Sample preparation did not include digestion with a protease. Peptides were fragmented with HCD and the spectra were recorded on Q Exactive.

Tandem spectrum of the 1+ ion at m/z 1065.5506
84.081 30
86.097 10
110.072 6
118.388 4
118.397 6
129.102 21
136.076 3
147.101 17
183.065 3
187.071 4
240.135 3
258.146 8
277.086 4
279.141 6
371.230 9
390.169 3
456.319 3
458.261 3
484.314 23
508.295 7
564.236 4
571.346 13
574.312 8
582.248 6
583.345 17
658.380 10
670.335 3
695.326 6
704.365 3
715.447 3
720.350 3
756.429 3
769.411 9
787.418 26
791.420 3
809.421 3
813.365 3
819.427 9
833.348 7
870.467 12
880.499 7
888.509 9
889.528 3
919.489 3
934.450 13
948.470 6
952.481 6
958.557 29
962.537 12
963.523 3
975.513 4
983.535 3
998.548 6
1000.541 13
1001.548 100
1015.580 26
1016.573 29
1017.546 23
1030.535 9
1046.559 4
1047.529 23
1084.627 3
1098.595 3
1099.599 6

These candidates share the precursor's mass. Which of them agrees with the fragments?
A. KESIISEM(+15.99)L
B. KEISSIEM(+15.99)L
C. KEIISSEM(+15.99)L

C, sequence KEIISSEM(+15.99)L.

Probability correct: 99%
Annotation: y2 = 279.14 | y5 = 582.25 | y6 = 695.33 | b2 = 258.15 | b3 = 371.23 | b4 = 484.31 | b5 = 571.35 | b6 = 658.38 | b7 = 787.42 | b8 = 934.45 | y3-H2O = 390.17 | y5-H2O = 564.24 | b7-H2O = 769.41 | a4 = 456.32 | p-CH4SO = 1001.55 | p-H2O = 1047.53 | imm. K-NH3 = 84.08 | imm. L/I = 86.10